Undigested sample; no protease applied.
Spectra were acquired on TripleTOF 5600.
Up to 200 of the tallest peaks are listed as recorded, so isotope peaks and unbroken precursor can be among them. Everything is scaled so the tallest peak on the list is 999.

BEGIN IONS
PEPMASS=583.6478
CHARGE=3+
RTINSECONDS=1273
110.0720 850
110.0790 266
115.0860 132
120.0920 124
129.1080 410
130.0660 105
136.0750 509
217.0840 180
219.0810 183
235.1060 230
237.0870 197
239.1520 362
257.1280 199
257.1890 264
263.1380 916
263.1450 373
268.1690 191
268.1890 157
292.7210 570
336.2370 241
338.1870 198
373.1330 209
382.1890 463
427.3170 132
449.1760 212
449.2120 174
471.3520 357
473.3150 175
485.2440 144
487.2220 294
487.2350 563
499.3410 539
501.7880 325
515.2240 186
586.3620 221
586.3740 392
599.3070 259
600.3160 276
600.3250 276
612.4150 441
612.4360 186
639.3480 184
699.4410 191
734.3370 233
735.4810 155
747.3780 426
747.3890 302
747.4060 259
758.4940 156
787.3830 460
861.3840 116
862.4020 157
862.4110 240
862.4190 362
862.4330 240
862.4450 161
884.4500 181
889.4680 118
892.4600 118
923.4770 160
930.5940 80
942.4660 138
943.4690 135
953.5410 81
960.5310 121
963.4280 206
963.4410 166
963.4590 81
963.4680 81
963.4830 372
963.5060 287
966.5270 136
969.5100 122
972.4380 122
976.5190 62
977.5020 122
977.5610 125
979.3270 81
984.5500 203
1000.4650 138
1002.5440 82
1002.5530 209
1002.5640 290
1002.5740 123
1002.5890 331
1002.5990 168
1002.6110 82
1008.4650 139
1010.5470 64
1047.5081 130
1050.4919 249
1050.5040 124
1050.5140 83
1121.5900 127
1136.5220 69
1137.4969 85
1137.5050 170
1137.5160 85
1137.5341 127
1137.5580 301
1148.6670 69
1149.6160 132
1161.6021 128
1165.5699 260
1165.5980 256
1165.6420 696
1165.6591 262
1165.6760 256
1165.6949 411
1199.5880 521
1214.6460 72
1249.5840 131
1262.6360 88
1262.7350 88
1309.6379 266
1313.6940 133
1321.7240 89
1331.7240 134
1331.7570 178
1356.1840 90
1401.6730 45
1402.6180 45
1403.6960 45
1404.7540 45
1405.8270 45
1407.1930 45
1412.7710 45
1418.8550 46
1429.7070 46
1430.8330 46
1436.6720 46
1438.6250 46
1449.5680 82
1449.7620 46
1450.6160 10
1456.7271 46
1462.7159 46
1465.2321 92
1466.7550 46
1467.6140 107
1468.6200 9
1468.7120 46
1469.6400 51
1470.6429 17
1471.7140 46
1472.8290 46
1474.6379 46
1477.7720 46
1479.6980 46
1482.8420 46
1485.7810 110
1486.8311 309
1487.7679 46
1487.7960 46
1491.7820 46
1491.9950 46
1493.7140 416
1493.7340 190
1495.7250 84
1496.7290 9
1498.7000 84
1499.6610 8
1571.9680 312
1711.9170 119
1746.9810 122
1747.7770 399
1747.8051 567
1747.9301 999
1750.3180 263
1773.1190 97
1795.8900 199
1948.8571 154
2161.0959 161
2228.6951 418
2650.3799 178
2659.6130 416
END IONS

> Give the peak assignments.
263.1380 y2 +PF, 487.2350 y4 +SH, 600.3160 y5 +L, 747.3780 y6 +F, 862.4110 y7 +D, 963.4410 y8 +T, 1050.4919 y9 +S, 1137.5050 y10 +S, 499.3410 b4, 612.4150 b5 +I, 699.4410 b6 +S, 1002.5530 b9 +STD, 501.7880 b9^2, 1149.6160 b10 +F, 1262.7350 b11 +L, 1486.8311 b13 +SH, 382.1890 y3-H2O, 235.1060 y4-H2O^2, 268.1690 b2-NH3, 984.5500 b9-H2O, 1331.7240 b12-H2O, 129.1080 a1, 338.1870 LSH internal, 485.2440 FLSH internal, 110.0720 H immonium

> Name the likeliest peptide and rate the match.
  RKTLISSTDFLSHPF | confident, 99%